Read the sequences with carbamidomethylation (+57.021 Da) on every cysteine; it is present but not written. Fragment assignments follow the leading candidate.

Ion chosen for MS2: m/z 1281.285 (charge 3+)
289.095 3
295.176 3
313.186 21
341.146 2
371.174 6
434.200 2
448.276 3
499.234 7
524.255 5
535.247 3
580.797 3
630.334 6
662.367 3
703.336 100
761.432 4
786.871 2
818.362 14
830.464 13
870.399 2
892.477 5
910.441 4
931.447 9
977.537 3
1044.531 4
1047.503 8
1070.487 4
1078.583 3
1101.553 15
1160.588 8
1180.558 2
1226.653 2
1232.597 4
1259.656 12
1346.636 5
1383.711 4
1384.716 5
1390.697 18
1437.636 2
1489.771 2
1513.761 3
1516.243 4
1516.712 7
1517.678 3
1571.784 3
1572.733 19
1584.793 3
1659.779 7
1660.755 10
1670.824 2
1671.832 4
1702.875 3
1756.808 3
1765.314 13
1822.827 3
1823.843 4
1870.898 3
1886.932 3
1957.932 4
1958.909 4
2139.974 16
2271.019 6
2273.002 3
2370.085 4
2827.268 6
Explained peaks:
| m/z | ion |
|---|---|
| 434.200 | y4 |
| 535.247 | y5 |
| 703.336 | y7 |
| 818.362 | y8 |
| 931.447 | y9 |
| 1044.531 | y10 |
| 1101.553 | y11 |
| 1232.597 | y12 |
| 1346.636 | y13 |
| 1572.733 | y15 |
| 786.871 | y15^2 |
| 1659.779 | y16 |
| 1822.827 | y17 |
| 2139.974 | y20 |
| 1070.487 | y20^2 |
| 2271.019 | y21 |
| 2370.085 | y22 |
| 1765.314 | y33^2 |
| 313.186 | b3 |
| 1702.875 | b16 |
| 1756.808 | y33-NH3^2 |
| 295.176 | b3-H2O |
| 289.095 | int(CQ) |
| 341.146 | int(PEN) |
| 371.174 | int(PIC) |
| 499.234 | int(PICQ) |
| 1823.843 | y17 iso1 |
Proposed peptide: NVVPICQPSAGVHIVMPGYYSPENMGLLDPATSDGR
How sure: 90%
Chemical formula: C167H261N45O53S3 | Matched intensity: 61% | Cleavages seen: 16 of 35 | Species: Mus musculus | Order taken from the database: N1-V3, P4-I14, P17-Y19, P22-E23, P30-A31, S33-R36

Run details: The specimen is from Mus musculus. Sample conditions: genotype: wild type. The proteins underwent trypsin digestion. The mass spectrometer used was Q Exactive Plus, with HCD as the fragmentation method.